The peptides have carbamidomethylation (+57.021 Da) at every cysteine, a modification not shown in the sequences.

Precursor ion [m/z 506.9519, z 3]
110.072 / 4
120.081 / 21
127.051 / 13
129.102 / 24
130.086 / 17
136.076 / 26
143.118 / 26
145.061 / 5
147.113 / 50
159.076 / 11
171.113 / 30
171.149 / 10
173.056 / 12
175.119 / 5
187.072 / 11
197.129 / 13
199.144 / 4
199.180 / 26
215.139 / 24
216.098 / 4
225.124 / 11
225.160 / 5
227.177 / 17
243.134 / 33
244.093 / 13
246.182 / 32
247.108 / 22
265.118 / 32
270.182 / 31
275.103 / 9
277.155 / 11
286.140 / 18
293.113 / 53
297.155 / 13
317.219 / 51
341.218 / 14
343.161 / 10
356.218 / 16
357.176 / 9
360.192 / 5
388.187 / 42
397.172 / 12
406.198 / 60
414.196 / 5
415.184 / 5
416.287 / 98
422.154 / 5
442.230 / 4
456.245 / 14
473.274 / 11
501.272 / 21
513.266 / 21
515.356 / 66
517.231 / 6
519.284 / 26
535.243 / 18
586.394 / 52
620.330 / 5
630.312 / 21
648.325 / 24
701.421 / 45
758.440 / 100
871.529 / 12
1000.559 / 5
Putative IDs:
* EYLIELGDAVVAVK, probability 0.99
Molecular formula: C70H115N15O22
Theoretical neutral mass: 1517.8341 Da
Precursor error: -0.2 ppm
Matched intensity: 84%
Cleavages seen: 12 of 13
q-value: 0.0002
From protein: DUF1269 domain-containing protein (EHO51_04960, A0A3G8M4A7)
Order not shown by the fragments: E1-Y2
Assigned peaks:
mz,ion
147.113,y_1+
246.182,y_2+
317.219,y_3+
416.287,y_4+
515.356,y_5+
586.394,y_6+
701.421,y_7+
758.440,y_8+
871.529,y_9+
293.113,b_2+
406.198,b_3+
519.284,b_4+
648.325,b_5+
129.102,y_1-H2O+
130.086,y_1-NH3+
275.103,b_2-H2O+
388.187,b_3-H2O+
630.312,b_5-H2O+
265.118,a_2+
620.330,a_5+
143.118,LG-CO internal
145.061,GD-CO internal
159.076,DA-CO internal
171.113,LG internal
171.149,VV-CO internal
173.056,GD internal
187.072,DA internal
199.144,VV internal
199.180,LI-CO internal
215.139,IE-CO internal
225.124,IE-H2O internal
227.177,LI internal
243.134,IE internal
244.093,GDA internal
270.182,AVV internal
277.155,YL internal
286.140,LGD internal
341.218,AVVA internal
343.161,GDAV internal
356.218,LIE internal
357.176,LGDA internal
415.184,ELGD internal
136.076,imm(Y)

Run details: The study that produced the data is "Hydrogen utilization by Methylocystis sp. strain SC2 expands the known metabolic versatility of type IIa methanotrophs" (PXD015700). Biological source: Methylocystis hydrogenophila. Sample conditions: strain: SC2; material: cells. Digested with trypsin. The peptides were measured on Q Exactive.